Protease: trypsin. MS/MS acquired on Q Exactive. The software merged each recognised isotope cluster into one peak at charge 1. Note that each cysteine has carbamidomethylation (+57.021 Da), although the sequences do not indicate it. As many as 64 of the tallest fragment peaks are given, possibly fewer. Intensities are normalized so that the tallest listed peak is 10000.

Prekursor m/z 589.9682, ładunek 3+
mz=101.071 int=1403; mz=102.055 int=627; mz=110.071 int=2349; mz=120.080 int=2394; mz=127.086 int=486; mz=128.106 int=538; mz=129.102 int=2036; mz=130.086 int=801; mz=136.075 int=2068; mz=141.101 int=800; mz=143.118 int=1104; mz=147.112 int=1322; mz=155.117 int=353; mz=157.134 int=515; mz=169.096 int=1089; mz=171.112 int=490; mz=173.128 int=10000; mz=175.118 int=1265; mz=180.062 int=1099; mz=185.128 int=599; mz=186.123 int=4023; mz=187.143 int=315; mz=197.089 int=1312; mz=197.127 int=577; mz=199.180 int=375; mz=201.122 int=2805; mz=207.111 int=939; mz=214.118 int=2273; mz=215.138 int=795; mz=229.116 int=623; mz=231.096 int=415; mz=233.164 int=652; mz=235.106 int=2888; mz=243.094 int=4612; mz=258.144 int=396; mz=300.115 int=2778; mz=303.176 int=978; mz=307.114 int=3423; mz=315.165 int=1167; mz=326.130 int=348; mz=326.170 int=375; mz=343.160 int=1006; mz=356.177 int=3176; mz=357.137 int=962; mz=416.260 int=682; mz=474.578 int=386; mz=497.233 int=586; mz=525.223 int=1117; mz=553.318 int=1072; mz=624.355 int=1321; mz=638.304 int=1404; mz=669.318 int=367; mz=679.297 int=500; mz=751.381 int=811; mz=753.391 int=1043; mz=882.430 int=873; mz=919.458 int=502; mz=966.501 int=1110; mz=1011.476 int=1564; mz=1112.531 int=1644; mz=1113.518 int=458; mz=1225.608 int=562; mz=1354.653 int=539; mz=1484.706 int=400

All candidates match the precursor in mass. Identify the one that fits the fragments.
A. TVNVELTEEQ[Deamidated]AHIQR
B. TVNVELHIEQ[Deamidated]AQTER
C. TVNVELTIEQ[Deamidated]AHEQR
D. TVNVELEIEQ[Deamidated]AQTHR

A. A count of matched b and y ions gives 13 for A, 6 for B, 8 for C and 6 for D.

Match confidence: secure, 99%
Assignments: 175.12 (y1), 303.18 (y2), 416.26 (y3), 553.32 (y4), 624.36 (y5), 753.39 (y6), 882.43 (y7), 1011.48 (y8), 1112.53 (y9), 1225.61 (y10), 1354.65 (y11), 201.12 (b2), 315.17 (b3), 497.23 (y8-H2O++), 669.32 (y11-NH3++), 173.13 (a2), 343.16 (NVE internal), 101.07 (imm. Q), 102.06 (imm. E), 110.07 (imm. H)